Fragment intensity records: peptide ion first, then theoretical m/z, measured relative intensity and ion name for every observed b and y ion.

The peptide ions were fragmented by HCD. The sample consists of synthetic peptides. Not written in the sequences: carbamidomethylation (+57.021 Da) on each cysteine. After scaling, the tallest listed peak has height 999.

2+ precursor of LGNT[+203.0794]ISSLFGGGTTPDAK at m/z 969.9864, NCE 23
147.113	80	y1
218.150	150	y2
285.156	90	b3
430.230	569	y4
531.277	160	y5
632.325	60	y6
689.346	90	y7
746.368	170	y8
803.389	669	y9
950.458	769	y10
1063.542	200	y11
1150.574	300	y12
1237.606	999	y13
1307.648	90	b12
1350.690	140	y14

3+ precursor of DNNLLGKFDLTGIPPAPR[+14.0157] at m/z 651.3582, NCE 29
227.642	40	y4^2+
230.077	50	b2
276.169	549	y5^2+
286.187	10	y2
344.120	50	b3
357.224	10	y3
454.277	180	y4
457.204	60	b4
551.330	999	y5
570.288	30	b5
627.310	30	b6
644.830	20	b12^2+
664.414	20	y6
691.893	10	y13^2+
701.372	30	b13^2+
721.436	80	y7
748.435	20	y14^2+
822.483	30	y8
1017.500	40	b9
1130.584	20	b10
1288.653	80	b12
1401.737	30	b13

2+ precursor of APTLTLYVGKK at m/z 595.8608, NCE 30
147.113	110	y1
169.097	320	b2
270.145	260	b3
275.208	40	y2
332.229	150	y3
383.229	80	b4
404.750	20	y7^2+
431.298	110	y4
461.292	20	y8^2+
484.277	50	b5
511.816	110	y9^2+
560.342	999	y10^2+
594.361	190	y5
597.361	20	b6
707.445	230	y6
760.424	40	b7
808.493	500	y7
859.492	40	b8
921.577	280	y8
1022.624	440	y9
1119.677	40	y10

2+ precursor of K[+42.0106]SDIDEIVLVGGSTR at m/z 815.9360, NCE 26
175.119	30	y1
258.145	210	b2
276.167	20	y2
363.199	10	y3
373.172	370	b3
420.220	90	y4
477.242	999	y5
486.256	160	b4
576.310	430	y6
601.283	150	b5
689.394	549	y7
730.325	160	b6
788.462	669	y8
843.409	150	b7
901.547	290	y9
942.478	200	b8
1030.589	230	y10
1055.562	120	b9
1145.616	669	y11
1154.630	90	b10
1211.652	10	b11
1258.700	130	y12
1373.727	250	y13
1460.759	110	y14

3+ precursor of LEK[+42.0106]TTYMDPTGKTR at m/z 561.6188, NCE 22
243.134	190	b2
276.167	30	y2
330.195	410	y6^2+
387.709	60	y7^2+
413.239	160	b3
453.229	40	y8^2+
461.283	10	y4
514.287	40	b4
534.761	90	y9^2+
585.285	180	y10^2+
635.808	589	y11^2+
659.383	150	y6
704.345	120	b12^2+
720.861	999	y12^2+
774.410	50	y7
778.398	60	b6
785.383	280	y13^2+
905.451	10	y8
1024.466	90	b8

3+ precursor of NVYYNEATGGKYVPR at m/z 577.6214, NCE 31
175.119	60	y1
186.124	999	y3^2+
214.119	390	b2
272.172	220	y2
371.240	50	y3
377.182	70	b3
388.724	20	y7^2+
439.248	40	y8^2+
474.767	60	y9^2+
534.303	90	y4
539.288	80	y10^2+
596.309	300	y11^2+
662.398	20	y5
677.841	360	y12^2+
719.420	50	y6
730.346	20	b13^2+
759.373	649	y13^2+
776.441	170	y7
808.907	30	y14^2+
877.489	180	y8
948.526	130	y9
1077.569	60	y10
1191.612	70	y11

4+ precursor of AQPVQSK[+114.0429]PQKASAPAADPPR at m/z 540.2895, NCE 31
175.119	60	y1
185.116	80	y3^2+
200.103	350	b2
242.629	20	y4^2+
272.172	40	y2
278.148	10	y5^2+
362.193	180	y7^2+
369.224	999	y3
396.224	10	b4
484.251	90	y4
540.793	40	y11^2+
555.289	120	y5
588.311	10	y16^3+
604.823	30	y12^2+
611.315	10	b6
626.326	90	y6
653.349	90	y13^2+
653.685	200	y18^3+
696.371	10	y19^3+
718.386	30	b13^2+
723.378	180	y7
774.418	20	y14^2+
794.416	30	y8
802.431	20	b15^2+
817.934	40	y15^2+
881.448	50	y9
881.963	70	y16^2+
931.498	20	y17^2+
952.485	30	y10
1080.580	20	y11

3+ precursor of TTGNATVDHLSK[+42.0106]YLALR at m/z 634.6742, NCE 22
203.103	180	b2
359.240	40	y3
374.167	20	b4
445.204	30	b5
472.324	20	y4
505.749	20	b10^2+
549.265	10	b11^2+
571.838	20	y9^2+
678.885	70	y11^2+
715.849	20	b13^2+
729.409	220	y12^2+
764.928	130	y13^2+
772.391	20	b14^2+
805.493	20	y6
807.910	10	b15^2+
821.949	90	y14^2+
850.460	999	y15^2+
900.984	80	y16^2+

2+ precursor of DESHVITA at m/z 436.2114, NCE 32
191.103	579	y2
235.088	10	b4^2+
245.077	70	b2
284.622	30	b5^2+
469.168	959	b4
568.236	999	b5
627.346	30	y6
681.320	260	b6
782.368	30	b7